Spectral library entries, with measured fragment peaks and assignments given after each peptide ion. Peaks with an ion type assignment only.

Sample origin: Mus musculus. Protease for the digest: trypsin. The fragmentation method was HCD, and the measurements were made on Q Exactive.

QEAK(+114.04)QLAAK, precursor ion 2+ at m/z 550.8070
84.045|19.5 <immonium E-H2O>
84.081|66.5 <immonium K-NH3>
86.097|6.9 <immonium L/I>
101.071|17.4 <a1>
129.102|55.1 <y1-H2O>
130.086|23.3 <y1-NH3>
147.113|57.1 <y1>
200.139|5.1 <y2-H2O>
218.150|63.0 <y2>
230.114|7.5 <a2>
240.098|6.2 <b2-H2O>
241.082|7.4 <b2-NH3>
289.187|44.6 <y3>
402.269|23.2 <y4>
422.254|7.6 <y7^2+>
513.300|7.2 <y5-NH3>
530.329|27.0 <y5>
541.802|100.0 <prec-H2O^2+>
554.260|9.8 <b4-NH3>
772.456|6.7 <y6>
794.417|6.8 <b6-H2O>
843.498|25.9 <y7>
Est. probability: 99%